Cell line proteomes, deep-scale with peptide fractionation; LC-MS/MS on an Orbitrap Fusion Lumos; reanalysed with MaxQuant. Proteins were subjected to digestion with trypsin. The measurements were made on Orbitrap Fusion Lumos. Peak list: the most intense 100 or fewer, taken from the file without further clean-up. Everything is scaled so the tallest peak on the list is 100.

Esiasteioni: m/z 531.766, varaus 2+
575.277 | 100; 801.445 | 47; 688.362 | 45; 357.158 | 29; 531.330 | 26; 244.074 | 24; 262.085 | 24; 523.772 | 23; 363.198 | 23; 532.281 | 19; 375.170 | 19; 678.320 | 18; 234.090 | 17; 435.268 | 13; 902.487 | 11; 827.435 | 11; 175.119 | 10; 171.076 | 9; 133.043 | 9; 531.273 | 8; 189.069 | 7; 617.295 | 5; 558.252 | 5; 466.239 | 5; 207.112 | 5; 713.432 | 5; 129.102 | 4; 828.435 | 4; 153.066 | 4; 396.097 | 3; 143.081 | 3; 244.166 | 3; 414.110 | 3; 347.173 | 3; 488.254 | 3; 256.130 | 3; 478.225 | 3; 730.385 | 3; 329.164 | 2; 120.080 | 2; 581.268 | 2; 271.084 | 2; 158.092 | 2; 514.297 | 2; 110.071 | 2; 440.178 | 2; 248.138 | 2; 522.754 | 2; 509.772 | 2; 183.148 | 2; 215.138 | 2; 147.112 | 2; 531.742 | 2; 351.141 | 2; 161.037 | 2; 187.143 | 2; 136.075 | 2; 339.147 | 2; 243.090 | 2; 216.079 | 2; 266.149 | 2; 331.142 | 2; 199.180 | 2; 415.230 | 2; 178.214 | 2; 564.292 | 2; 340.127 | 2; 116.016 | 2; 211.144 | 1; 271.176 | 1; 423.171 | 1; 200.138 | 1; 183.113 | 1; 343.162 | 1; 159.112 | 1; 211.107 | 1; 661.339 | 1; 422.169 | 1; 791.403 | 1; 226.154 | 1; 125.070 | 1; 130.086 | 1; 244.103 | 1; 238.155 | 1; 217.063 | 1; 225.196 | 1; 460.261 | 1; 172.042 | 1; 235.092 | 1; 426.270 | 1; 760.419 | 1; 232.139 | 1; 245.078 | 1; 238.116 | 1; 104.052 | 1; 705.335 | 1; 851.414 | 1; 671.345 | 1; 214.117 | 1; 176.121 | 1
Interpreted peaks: 575.277 -> y5, 801.445 -> y7, 688.362 -> y6, 357.158 -> b3-H2O, 244.074 -> b2-H2O, 262.085 -> b2, 363.198 -> y3, 375.170 -> b3, 234.090 -> a2, 902.487 -> y8, 175.119 -> y1, 133.043 -> a1, 558.252 -> y5-NH3, 347.173 -> a3, 488.254 -> b4, 478.225 -> y4, 158.092 -> y1-NH3, 183.148 -> internal LP-CO, 215.138 -> internal TI, 187.143 -> internal TI-CO, 211.144 -> internal LP, 460.261 -> a4, 235.092 -> a2 M+1, 245.078 -> b2-H2O M+1, 176.121 -> y1 M+1
Match: C[+57.0215]TILPDTSR (99%)
Modifications: carbamidomethylation on C1
Matched intensity: 59%
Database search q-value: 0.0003
Order taken from the database: T7-S8